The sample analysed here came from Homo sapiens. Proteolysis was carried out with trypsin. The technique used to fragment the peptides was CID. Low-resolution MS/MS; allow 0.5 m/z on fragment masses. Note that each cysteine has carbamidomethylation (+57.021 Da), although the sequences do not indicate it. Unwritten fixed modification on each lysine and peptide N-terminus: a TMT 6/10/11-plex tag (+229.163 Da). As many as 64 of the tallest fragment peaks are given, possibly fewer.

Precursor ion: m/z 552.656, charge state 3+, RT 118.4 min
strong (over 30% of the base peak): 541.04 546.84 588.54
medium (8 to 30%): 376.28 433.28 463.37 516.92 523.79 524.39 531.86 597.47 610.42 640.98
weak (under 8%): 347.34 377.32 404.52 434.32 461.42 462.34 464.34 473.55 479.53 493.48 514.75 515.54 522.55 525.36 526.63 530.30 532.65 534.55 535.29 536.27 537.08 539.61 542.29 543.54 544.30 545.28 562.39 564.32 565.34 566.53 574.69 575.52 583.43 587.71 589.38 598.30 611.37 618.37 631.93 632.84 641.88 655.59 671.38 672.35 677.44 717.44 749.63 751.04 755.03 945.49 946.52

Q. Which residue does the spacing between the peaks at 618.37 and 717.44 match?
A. Observed difference: 99.07. Matching residue: valine (V). Residue mass: 99.07.

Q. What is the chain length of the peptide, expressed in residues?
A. Residues: 11.

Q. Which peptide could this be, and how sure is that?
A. {"FLQVGGNTFSK": "confident, 99%"}

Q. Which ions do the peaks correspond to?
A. 376.28 is y1, 463.37 is y2, 464.34 is y2 iso1, 523.79 is b8++, 546.84 is precursor-H2O+++, 588.54 is b9-H2O++, 597.47 is b9++, 610.42 is y3, 611.37 is y3 iso1, 618.37 is b3, 717.44 is b4, 945.49 is b7, 946.52 is b7 iso1